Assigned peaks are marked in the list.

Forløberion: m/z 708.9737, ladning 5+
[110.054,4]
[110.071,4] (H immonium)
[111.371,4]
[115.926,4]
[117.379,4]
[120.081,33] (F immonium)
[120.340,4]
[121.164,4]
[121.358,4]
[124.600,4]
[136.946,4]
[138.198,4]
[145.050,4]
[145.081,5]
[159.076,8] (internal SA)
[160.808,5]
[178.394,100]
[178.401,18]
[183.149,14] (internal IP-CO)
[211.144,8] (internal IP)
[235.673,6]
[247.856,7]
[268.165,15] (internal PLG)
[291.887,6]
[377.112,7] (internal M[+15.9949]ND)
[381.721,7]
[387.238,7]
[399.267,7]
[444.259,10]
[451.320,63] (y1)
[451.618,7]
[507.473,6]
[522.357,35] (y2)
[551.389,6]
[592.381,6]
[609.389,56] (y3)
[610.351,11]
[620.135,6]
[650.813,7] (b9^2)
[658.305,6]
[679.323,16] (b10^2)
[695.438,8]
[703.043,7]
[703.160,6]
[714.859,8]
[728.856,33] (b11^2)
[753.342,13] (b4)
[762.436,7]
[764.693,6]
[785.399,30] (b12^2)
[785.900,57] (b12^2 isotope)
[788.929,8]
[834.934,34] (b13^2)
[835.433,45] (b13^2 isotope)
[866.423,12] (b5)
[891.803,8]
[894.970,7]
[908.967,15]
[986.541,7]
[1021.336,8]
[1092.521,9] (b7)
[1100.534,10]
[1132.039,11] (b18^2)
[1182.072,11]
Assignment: [+304.2071]-MSDDIPEHAGVIVFAM[+15.9949]NDVPLGFGVSAK[+304.2071]
Estimated confidence: high, 90%
Other candidates: -
PTMs: a TMTpro tag on the N-terminus, oxidation on M16 and a TMTpro tag on K28
Molecular formula: C146[13C]14H252N34[15N]4O47S2
Explained intensity: 57%
Cleavages seen: 12 of 27
Protein: 60S ribosome subunit biogenesis protein NIP7 (NIP7, Q08962)
Position in protein: 121-148
Neutral mass: 3539.832 Da

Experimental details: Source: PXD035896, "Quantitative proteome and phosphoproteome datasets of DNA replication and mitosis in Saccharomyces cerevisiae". Taxon: Saccharomyces cerevisiae. Sample details: strain: W303; material: cells; genotype: wild type; medium: YEPD (yeast extract, peptone, glucose); method: TMT isobaric labelling. Enzymatic digestion was performed using trypsin. The spectra were recorded with HCD fragmentation.